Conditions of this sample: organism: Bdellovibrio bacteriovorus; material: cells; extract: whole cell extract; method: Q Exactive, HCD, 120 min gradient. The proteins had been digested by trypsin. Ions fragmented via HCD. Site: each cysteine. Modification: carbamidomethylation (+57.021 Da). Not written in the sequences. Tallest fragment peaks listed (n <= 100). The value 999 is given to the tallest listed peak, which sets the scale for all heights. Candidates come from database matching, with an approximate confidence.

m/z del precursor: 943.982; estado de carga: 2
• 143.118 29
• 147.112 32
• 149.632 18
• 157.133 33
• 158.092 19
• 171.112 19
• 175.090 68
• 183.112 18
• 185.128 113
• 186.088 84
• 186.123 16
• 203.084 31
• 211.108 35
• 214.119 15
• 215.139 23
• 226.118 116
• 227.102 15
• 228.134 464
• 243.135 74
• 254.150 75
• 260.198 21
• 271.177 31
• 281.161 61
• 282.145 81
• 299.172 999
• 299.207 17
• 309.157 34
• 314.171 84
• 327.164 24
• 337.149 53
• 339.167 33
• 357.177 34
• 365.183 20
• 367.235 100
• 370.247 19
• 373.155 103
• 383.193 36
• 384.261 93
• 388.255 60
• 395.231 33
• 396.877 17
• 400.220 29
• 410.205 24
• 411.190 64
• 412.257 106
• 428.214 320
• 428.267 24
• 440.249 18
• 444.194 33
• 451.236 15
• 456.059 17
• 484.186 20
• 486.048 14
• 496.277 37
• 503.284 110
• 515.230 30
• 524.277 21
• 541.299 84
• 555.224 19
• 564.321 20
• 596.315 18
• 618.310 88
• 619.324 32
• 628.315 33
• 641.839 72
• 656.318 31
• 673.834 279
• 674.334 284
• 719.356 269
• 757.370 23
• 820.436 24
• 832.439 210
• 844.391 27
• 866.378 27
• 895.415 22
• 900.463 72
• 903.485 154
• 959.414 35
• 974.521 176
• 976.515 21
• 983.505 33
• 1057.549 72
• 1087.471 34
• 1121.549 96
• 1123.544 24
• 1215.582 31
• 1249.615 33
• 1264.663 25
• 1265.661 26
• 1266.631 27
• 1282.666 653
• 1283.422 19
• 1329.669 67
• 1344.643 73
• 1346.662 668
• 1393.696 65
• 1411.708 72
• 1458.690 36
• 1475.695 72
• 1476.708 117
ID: INALEPQM(+15.99)AALTDDQLK (0.99)
PTMs: oxidation on M8 | Elemental formula: C80H135N21O29S | Bonds covered: 15 of 16 | Source protein: Protein translocase subunit SecA (secA, Q6MR29) | Position in protein: 28-44 | Measured neutral mass: 1885.949 Da | Residues whose order the peaks leave open: I1-N2
Ions assigned: 299.172 b3, 1346.662 y12, 1282.666 y12-CH4SO, 228.134 b2, 428.214 int. NALE, 674.334 y12^2+i, 673.834 y12^2, 719.356 y6, 832.439 y7, 974.521 y9, 903.485 y8, 1476.708 y13+i, 226.118 int. PQ, 185.128 int. AL, 503.284 y4, 412.257 b4, 373.155 int. PQM(+15.99), 1121.549 y10, 384.261 a4, 618.310 y5, 541.299 b5, 186.088 int. NA, 314.171 int. ALE, 282.145 b3-NH3, 243.135 int. LE, 1411.708 y13-CH4SO, 1057.549 y10-CH4SO, 641.839 y12-CH4SO^2, 1475.695 y13, 281.161 b3-H2O, 388.255 y3, 1458.690 y13-NH3, 211.108 b2-NH3, 357.177 int. DQL, 157.133 int. AL-CO, 628.315 int. PQM(+15.99)AAL, 1249.615 y11, 444.194 int. PQM(+15.99)A, 395.231 b4-NH3, 147.112 y1, 271.177 a3, 515.230 int. PQM(+15.99)AA, 215.139 int. LT, 260.198 y2, 524.277 b5-NH3, 370.247 y3-H2O, 158.092 int. NA-CO, 227.102 int. EP